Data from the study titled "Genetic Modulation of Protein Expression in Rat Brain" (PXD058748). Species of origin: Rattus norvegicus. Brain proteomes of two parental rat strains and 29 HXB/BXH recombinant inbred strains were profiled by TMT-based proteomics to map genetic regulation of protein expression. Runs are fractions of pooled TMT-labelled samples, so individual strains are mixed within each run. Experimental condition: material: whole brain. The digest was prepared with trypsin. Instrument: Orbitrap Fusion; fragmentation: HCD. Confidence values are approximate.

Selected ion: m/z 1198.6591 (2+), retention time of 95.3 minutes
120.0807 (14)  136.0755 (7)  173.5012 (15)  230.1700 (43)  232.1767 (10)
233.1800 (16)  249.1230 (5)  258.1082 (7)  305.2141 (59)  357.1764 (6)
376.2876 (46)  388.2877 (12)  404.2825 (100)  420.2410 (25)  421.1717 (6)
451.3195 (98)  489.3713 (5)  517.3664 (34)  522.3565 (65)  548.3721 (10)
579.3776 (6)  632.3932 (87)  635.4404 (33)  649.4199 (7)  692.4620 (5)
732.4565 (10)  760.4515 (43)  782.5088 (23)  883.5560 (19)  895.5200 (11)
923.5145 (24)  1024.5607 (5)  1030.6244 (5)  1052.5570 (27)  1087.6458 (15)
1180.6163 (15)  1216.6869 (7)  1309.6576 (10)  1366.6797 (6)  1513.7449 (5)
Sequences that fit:
1) [+304.2071]-VLDQYEQEGFTFLAK[+304.2071] (90%)
Modifications: a TMTpro tag on the N-terminus and a TMTpro tag on K15 | Molecular formula: C99[13C]14H172N20[15N]4O32 | Theoretical neutral mass: 2395.2921 Da | Precursor error: +4.8 ppm | Intensity explained: 84% | Bonds covered: 14 of 14 | Protein match: Ubiquitin-like modifier-activating enzyme ATG7 (Atg7, Q641Y5) | Species: Rattus norvegicus | Residues whose order the peaks leave open: none
Matched peaks:
120.0807	imm F
136.0755	imm Y
249.1230	internal-FT
258.1082	internal-EQ
305.2141	cleaved tag
357.1764	internal-LDQ
376.2876	a1
404.2825	b1
421.1717	internal-QYE
451.3195	y1
489.3713	a2
517.3664	b2
522.3565	y2
632.3932	b3
635.4404	y3
732.4565	a4
760.4515	b4
782.5088	y4
883.5560	y5
895.5200	a5
923.5145	b5
1024.5607	a6
1030.6244	y6
1052.5570	b6
1087.6458	y7
1180.6163	b7
1216.6869	y8
1309.6576	b8
1366.6797	b9
1513.7449	b10